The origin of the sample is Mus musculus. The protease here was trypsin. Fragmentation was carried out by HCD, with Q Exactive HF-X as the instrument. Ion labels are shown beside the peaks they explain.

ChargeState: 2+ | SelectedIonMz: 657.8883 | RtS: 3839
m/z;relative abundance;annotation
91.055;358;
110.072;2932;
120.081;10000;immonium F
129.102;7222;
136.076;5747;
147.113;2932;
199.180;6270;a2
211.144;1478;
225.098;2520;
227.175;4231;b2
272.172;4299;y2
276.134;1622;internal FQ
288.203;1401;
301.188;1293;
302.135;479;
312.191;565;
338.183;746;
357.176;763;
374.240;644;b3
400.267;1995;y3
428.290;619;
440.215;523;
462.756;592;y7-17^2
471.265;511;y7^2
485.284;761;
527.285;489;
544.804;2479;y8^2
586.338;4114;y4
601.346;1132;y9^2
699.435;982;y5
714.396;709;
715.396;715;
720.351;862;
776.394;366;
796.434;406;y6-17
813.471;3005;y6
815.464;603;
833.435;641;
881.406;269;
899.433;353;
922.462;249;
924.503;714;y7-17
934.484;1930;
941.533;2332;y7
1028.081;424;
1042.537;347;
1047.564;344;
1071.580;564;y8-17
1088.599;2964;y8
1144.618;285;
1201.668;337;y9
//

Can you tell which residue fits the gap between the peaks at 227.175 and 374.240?
The separation is 147.065, consistent with phenylalanine (F) at residue mass 147.068.

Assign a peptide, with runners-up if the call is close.
LLFQNLWKPR
Match confidence: secure, 99%
Competing matches: nothing close